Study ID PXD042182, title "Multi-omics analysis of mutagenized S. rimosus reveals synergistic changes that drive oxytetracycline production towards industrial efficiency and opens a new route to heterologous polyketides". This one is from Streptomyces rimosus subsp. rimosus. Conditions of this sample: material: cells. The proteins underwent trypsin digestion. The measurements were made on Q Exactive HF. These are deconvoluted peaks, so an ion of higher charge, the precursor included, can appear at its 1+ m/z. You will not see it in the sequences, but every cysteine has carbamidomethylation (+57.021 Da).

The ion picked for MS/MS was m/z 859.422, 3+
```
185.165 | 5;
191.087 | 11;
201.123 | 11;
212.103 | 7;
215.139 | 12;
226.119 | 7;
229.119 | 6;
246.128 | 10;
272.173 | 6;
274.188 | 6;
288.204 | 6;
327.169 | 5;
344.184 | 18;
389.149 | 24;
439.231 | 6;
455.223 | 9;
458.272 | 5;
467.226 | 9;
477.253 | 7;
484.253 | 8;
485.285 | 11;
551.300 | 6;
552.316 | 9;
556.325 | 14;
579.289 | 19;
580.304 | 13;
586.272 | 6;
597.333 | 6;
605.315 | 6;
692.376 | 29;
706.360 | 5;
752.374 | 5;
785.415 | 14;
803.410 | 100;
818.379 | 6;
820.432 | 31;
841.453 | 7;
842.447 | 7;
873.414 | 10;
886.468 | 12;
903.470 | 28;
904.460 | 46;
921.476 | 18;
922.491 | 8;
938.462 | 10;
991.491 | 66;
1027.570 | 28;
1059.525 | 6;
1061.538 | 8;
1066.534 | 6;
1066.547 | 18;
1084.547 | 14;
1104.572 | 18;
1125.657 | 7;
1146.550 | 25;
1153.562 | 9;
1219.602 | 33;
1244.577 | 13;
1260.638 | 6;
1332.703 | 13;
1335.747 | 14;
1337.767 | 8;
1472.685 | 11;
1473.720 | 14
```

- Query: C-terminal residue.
  Lysine, i.e. K.

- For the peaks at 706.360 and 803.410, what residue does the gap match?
  A gap of 97.050 fits proline (P), residue mass 97.053.

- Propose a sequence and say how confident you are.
  VDHGGILQTYCIDISTPTQQMAK (99%)

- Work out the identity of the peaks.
  201.123 (y2-17); 229.119 (int. ID); 327.169 (int. PTQ); 389.149 (int. CID); 455.223 (int. PTQQ); 477.253 (y4); 551.300 (a6); 579.289 (b6); 586.272 (int. PTQQM); 605.315 (y5); 692.376 (b7); 706.360 (y6); 803.410 (y7); 820.432 (b8); 903.470 (b9-18); 904.460 (y8); 921.476 (b9); 991.491 (y9); 1066.534 (b10-18); 1084.547 (b10); 1104.572 (y10); 1219.602 (y11); 1244.577 (b11); 1332.703 (y12); 1472.685 (b13)

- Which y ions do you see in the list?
  y4, y5, y6, y7, y8, y9, y10, y11 and y12.

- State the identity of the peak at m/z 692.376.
  m/z 692.376 is labelled b7, which refers to the first 7 residues (VDHGGIL), charge 1+.